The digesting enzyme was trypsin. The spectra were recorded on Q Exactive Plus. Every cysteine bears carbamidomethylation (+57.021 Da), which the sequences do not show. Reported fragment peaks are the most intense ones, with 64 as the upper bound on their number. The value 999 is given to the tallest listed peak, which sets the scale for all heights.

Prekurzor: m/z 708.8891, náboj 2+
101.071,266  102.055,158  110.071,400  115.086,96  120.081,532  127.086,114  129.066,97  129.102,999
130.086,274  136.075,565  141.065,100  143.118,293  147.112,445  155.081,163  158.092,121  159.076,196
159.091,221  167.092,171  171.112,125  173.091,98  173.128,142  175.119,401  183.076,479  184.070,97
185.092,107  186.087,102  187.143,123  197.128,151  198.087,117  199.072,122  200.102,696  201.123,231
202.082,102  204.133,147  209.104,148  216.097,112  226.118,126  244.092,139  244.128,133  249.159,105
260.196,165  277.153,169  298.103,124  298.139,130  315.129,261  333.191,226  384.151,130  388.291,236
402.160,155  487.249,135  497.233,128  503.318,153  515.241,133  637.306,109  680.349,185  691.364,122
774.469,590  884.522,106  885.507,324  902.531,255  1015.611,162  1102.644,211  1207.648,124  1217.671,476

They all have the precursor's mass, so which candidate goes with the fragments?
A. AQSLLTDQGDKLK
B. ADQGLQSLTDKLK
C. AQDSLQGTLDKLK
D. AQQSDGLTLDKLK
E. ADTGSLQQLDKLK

AQDSLQGTLDKLK (C). In terms of matched b and y ions, the counts are 6 for A, 6 for B, 13 for C, 6 for D and 4 for E.

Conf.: confident, 99%
Annotated peaks: 101.07 (Q immonium), 129.10 (y1-H2O+), 130.09 (y1-NH3+), 147.11 (y1+), 183.08 (b2-NH3+), 200.10 (b2+), 260.20 (y2+), 298.10 (b3-NH3+), 315.13 (b3+), 384.15 (b4-H2O+), 388.29 (y3+), 402.16 (b4+), 487.25 (a5+), 497.23 (b5-H2O+), 503.32 (y4+), 515.24 (b5+), 774.47 (y7+), 884.52 (y8-H2O+), 885.51 (y8-NH3+), 902.53 (y8+), 1015.61 (y9+), 1102.64 (y10+), 1217.67 (y11+)